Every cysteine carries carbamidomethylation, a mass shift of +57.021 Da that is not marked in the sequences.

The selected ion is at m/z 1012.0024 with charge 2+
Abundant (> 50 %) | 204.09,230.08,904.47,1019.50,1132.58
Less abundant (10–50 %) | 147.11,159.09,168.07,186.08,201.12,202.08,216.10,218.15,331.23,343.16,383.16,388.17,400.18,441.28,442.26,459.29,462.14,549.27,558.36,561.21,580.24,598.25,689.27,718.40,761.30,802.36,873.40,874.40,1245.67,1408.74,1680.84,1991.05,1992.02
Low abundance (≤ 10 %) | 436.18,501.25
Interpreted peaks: 230.08 b2 | 1019.50 y8 | 1132.58 y9 | 904.47 y7 | 718.40 y6 | 1245.67 y10 | 1408.74 y11 | 459.29 y4 | 218.15 y2 | 343.16 b3 | 388.17 int(CVQ) | 331.23 y3 | 558.36 y5 | 159.09 Imm-W | 147.11 y1 | 874.40 b8-NH3 | 400.18 b4 | 761.30 b7-NH3 | 598.25 b6-NH3 | 442.26 y4-NH3 | 561.21 int(N(+0.98)WCV) | 1680.84 y14 | 202.08 a2 | 201.12 y2-NH3 | 441.28 y4-H2O | 383.16 b4-NH3 | 462.14 int(N(+0.98)WC) | 873.40 b8-H2O | 216.10 int(SQ) | 436.18 int(GSQY) | 501.25 int(CVQI)
Interpretation: DNIGSQYLLN(+0.98)WCVQIAK
Conf.: 0.99
Modifications: deamidation on N10
Molecular formula: C90H139N23O28S
Calculated monoisotopic mass: 2021.9881 Da
Protein: Epidermal growth factor receptor (EGFR, P00533)
Taxon: Homo sapiens
Neutral mass: 2021.990 Da
Order not shown by the fragments: D1-N2, S5-Q6

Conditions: Sample from Homo sapiens. The sample: material: cells; genotype: wild type EGFR; extract: EGFR immunoprecipitate; method: AP-MS, Q Exactive. Digestion was done with trypsin. Fragmentation used: HCD.